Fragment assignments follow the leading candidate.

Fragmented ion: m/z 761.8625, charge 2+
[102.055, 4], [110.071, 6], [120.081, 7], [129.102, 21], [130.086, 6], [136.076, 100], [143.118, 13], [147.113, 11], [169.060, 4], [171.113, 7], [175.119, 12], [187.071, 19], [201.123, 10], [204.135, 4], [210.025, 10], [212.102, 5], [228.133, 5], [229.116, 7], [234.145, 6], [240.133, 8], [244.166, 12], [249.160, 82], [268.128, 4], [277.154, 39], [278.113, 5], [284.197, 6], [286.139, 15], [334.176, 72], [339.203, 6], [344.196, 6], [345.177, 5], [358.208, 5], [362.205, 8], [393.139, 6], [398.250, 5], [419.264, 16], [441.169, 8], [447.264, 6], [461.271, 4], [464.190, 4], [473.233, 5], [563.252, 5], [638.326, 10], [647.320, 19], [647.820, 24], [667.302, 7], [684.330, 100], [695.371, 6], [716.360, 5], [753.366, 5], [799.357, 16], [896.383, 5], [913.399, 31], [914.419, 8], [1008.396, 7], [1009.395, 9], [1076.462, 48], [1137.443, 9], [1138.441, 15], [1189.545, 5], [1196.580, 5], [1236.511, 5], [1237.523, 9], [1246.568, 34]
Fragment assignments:
m/z 147.113: y(1)
m/z 244.166: y(2)
m/z 358.208: y(3)
m/z 473.233: y(4)
m/z 684.330: y(6)
m/z 799.357: y(7)
m/z 913.399: y(8)
m/z 1076.462: y(9)
m/z 1189.545: y(10)
m/z 1246.568: y(11)
m/z 277.154: b(2)
m/z 334.176: b(3)
m/z 447.264: b(4)
m/z 129.102: y(1)-H2O
m/z 130.086: y(1)-NH3
m/z 667.302: y(6)-NH3
m/z 249.160: a(2)
m/z 419.264: a(4)
m/z 143.118: int LG-CO
m/z 171.113: int LG
m/z 212.102: int PN
m/z 278.113: int YN
m/z 284.197: int LGL
m/z 393.139: int YND
m/z 441.169: int NDPN
m/z 136.076: immonium Y
Leading candidate: YLGLYNDPNS[Formyl]NPK
Estimated probability: 90%
Molecular formula: C68H99N17O23; Share of listed intensity explained: 69%; Bonds covered: 10 of 12; Measured neutral mass: 1521.710 Da; Stretches of unproven order: Y1-L2, P8-N9

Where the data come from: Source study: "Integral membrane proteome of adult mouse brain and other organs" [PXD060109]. Species sampled: Mus musculus. Digestion: trypsin.